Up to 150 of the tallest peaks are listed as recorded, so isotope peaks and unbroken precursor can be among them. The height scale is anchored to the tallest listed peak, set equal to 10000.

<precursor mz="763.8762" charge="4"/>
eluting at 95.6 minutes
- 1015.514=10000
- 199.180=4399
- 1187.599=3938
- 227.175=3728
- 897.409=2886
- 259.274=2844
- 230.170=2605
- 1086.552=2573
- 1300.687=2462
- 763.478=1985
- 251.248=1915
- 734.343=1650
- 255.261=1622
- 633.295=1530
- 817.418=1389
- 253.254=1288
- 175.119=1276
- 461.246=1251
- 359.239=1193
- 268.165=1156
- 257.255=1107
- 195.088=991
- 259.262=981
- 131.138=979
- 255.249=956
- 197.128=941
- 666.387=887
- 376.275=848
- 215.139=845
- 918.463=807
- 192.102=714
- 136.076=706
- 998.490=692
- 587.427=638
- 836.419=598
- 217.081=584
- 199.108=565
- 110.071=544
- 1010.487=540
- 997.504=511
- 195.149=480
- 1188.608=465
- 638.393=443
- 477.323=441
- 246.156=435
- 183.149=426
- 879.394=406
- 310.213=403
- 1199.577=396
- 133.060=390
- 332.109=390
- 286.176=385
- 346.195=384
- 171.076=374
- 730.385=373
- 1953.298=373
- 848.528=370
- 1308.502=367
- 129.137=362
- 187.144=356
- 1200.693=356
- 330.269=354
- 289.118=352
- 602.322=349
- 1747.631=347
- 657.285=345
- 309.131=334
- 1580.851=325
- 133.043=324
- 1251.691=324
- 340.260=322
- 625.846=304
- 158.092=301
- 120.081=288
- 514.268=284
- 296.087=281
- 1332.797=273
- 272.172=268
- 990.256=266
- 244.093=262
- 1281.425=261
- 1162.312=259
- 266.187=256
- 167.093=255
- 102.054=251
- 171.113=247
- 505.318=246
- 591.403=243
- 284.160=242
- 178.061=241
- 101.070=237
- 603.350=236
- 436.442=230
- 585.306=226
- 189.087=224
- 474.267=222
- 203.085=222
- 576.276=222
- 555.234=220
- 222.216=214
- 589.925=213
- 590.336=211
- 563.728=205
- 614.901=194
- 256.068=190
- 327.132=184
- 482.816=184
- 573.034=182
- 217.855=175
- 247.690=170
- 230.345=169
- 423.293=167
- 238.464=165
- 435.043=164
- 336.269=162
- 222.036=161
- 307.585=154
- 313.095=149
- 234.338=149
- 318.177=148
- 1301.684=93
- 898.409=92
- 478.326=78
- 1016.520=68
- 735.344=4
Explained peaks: 175.119: y1; 246.156: y2; 461.246: y4; 576.276: y5; 633.295: y6; 734.343: y7; 897.409: y8; 1010.487: y9; 195.088: b2; 309.131: b3; 666.387: b4; 590.336: b9^2; 625.846: b10^2; 158.092: y1-NH3; 879.394: y8-H2O; 167.093: a2; 638.393: a4; 101.070: immonium Q; 102.054: immonium E; 110.071: immonium H; 133.043: immonium C(cam); 136.076: immonium Y; 230.170: intact tag; 129.137: reporter; 131.138: reporter; 735.344: y7 M+1; 898.409: y8 M+1
Assignment: GHNK[TMT6plex]PITAMALSEDC[Carbamidomethyl]STIYTGDQSAR
Confidence: very strong
PTMs: a TMT 6/10/11-plex tag on K4 and carbamidomethylation on C15 | Formula: C124[13C]4H207N36[15N]O45S2 | Precursor mass error: +5.4 ppm | Matched intensity: 22% | Backbone bonds with an ion: 13 of 25 | Source protein: Actin-interacting protein 1 (MGAL_10B076930, A0A8B6HDB4) | Residues: 318-343 | Protein's organism: Mytilus galloprovincialis | Observed mass: 3051.476 Da | Order not fixed by the main ion series: G1-H2, P5-M9, L11-T17, Q23-S24

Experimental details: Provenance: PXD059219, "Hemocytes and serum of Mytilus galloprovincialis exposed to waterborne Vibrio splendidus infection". The sample under study is from Mytilus galloprovincialis. Protease: trypsin. MS used: LTQ Orbitrap Elite.